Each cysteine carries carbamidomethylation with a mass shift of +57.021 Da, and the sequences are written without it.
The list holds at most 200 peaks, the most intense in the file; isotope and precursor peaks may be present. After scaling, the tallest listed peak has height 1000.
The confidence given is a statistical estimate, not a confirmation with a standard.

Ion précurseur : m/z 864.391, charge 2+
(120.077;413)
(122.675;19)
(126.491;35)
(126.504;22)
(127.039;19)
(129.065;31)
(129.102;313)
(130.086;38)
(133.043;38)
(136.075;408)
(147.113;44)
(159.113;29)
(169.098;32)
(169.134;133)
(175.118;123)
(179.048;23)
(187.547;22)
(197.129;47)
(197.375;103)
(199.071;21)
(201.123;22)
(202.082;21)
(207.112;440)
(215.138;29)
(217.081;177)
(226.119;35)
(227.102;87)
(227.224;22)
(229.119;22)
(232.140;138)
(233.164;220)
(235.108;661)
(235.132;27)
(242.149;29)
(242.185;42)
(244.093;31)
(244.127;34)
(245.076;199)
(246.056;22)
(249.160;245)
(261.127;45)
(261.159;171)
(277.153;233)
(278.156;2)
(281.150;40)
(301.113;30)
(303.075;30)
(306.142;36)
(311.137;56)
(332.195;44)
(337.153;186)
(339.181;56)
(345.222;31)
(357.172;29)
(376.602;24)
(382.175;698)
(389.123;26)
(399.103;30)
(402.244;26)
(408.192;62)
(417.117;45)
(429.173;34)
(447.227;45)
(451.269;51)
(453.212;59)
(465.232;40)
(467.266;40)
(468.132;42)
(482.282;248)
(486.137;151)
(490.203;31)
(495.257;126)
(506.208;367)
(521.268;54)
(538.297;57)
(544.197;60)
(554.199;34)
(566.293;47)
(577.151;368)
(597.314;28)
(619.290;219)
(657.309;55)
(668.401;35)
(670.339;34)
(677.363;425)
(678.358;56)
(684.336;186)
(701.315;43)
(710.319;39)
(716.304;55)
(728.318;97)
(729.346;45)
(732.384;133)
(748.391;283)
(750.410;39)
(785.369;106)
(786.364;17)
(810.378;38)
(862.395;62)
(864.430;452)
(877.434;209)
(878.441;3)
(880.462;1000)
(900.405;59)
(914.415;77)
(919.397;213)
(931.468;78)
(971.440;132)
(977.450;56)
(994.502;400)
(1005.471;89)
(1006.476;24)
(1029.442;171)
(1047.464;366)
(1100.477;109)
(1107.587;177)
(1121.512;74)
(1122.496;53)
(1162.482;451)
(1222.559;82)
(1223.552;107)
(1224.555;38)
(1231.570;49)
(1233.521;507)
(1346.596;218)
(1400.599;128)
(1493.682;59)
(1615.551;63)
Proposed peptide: AYFLADGAGNELKDED - 99%
Modifications: none
Cleavages seen: 8 of 15
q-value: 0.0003
Species: Sordaria macrospora
Measured neutral mass: 1726.767 Da
Peptide ends: one end was not made by the enzyme
Residues the ladder does not order: A1-Y2, G7-A8, G9-E11, K13-D16
Assigned peaks:
  136.075 immonium Y
  207.112 a2
  235.108 b2
  244.093 int. ADG
  245.076 y2-H2O
  301.113 int. GNE
  332.195 int. FLA
  382.175 b3
  467.266 a4
  495.257 b4
  506.208 y4
  538.297 a5
  566.293 b5
  619.290 y5
  919.397 y8
  1029.442 y10-H2O
  1047.464 y10
  1162.482 y11
  1222.559 b12
  1233.521 y12
  1346.596 y13
  1493.682 y14

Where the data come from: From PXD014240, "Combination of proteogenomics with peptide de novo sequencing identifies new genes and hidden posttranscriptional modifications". The sample material stems from Sordaria macrospora. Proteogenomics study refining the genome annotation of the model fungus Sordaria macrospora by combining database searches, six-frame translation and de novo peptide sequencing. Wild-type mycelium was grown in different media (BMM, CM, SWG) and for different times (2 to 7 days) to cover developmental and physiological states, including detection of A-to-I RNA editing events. Sample conditions: strain: R19027 (wild type); genotype: wild type; genome: PRJNA391581; material: mycelium; time: 7 days; medium: BMM liquid medium; method: trypsin digestion, pH 8. Protein cleavage by trypsin.